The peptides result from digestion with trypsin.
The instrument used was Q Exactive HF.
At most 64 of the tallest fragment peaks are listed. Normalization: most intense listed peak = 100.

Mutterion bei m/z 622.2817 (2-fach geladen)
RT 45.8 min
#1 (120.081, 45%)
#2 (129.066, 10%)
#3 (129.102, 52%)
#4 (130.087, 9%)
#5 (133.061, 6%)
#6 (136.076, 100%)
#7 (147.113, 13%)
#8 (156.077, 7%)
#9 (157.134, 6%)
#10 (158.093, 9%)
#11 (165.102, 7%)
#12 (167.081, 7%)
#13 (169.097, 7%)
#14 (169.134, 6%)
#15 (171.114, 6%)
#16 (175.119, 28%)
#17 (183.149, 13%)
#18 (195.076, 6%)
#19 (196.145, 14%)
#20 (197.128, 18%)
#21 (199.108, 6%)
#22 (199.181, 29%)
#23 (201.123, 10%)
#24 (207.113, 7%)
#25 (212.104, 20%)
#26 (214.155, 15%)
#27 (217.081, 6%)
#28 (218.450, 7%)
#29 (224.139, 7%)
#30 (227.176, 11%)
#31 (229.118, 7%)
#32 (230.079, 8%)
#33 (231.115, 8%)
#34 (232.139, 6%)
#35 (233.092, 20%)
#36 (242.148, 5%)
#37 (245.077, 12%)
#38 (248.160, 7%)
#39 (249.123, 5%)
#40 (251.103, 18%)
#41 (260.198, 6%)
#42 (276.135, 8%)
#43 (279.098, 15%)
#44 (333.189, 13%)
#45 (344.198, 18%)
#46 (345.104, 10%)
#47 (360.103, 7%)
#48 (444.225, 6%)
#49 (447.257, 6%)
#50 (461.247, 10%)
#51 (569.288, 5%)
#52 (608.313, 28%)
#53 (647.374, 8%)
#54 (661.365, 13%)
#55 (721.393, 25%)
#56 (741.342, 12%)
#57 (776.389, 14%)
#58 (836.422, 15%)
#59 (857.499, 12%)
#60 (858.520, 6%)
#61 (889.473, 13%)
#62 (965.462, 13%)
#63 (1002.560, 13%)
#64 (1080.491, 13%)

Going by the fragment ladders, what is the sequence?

Neutral mass 1242.549 Da (precursor m/z 622.2817, 2+).

Start at 19.018 (water plus a proton) and follow the y series from the C-terminus:
y1 175.119: +156.101 = R
y2 232.139: +57.020 = G
y3 333.189: +101.050 = T
y4 461.247: +128.058 = Q
y5 608.313: +147.066 = F
y6 721.393: +113.080 = L/I
y7 836.422: +115.029 = D
y8 965.462: +129.040 = E
y9 1080.491: +115.029 = D
MH+ minus the last y ion: 163.07 = Y

The peptide comes out as YDEDLFQTGR, calculated mass 1242.552 Da. The steps do not tell L from I, so the letters chosen there are not shown by the ladders.

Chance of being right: 0.99
Fragment annotation: 120.08 [F immonium], 136.08 [Y immonium], 158.09 [y1-NH3], 175.12 [y1], 232.14 [y2], 251.10 [a2], 279.10 [b2], 333.19 [y3], 360.10 [internal DED], 444.23 [y4-NH3], 461.25 [y4], 608.31 [y5], 721.39 [y6], 836.42 [y7], 965.46 [y8], 1080.49 [y9]